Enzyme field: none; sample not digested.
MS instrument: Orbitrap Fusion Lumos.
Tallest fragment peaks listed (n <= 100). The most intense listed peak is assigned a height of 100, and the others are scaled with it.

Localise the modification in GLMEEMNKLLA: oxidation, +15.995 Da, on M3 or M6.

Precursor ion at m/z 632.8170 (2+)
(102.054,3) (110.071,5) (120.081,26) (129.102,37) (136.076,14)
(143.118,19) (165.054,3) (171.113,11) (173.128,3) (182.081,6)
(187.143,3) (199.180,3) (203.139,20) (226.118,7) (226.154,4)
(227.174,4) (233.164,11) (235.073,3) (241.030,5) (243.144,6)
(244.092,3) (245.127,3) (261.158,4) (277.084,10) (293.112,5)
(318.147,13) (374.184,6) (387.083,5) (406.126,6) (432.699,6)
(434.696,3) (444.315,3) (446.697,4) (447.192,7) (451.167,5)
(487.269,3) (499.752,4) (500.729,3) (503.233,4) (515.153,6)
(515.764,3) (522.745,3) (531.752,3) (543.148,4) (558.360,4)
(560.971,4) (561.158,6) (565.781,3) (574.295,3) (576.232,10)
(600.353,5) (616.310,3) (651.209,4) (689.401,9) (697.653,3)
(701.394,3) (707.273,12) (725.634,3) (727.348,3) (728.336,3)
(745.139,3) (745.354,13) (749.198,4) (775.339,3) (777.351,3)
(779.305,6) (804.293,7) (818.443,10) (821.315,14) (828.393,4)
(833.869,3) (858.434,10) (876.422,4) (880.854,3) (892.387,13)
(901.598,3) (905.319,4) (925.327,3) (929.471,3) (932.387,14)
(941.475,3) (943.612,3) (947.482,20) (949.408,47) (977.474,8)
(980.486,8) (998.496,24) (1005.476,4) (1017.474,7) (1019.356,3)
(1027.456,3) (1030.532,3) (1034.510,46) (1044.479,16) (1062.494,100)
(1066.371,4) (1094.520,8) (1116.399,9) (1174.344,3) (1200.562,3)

Position of the modification: M3. Written out: GLM[+15.9949]EEMNKLLA. Modification at M3 explains b3 at 318.147, b5 at 576.232 and y8 at 947.482; modification at M6 does not.

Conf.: firm
Peak identities: 102.054 -> imm. E, 143.118 -> a2, 171.113 -> b2, 199.180 -> internal LL-CO, 203.139 -> y2, 227.174 -> internal LL, 243.144 -> internal NK, 277.084 -> internal M[+15.9949]E, 318.147 -> b3, 374.184 -> internal MNK, 406.126 -> internal M[+15.9949]EE, 444.315 -> y4, 447.192 -> b4, 487.269 -> internal MNKL, 522.745 -> b9-H2O^2, 531.752 -> b9^2, 558.360 -> y5, 576.232 -> b5, 689.401 -> y6, 707.273 -> b6, 804.293 -> b7-NH3, 818.443 -> y7, 821.315 -> b7, 929.471 -> y8-H2O, 932.387 -> b8-NH3, 947.482 -> y8, 949.408 -> b8, 998.496 -> b9-CH4SO, 1044.479 -> b9-H2O, 1062.494 -> b9, 1094.520 -> y9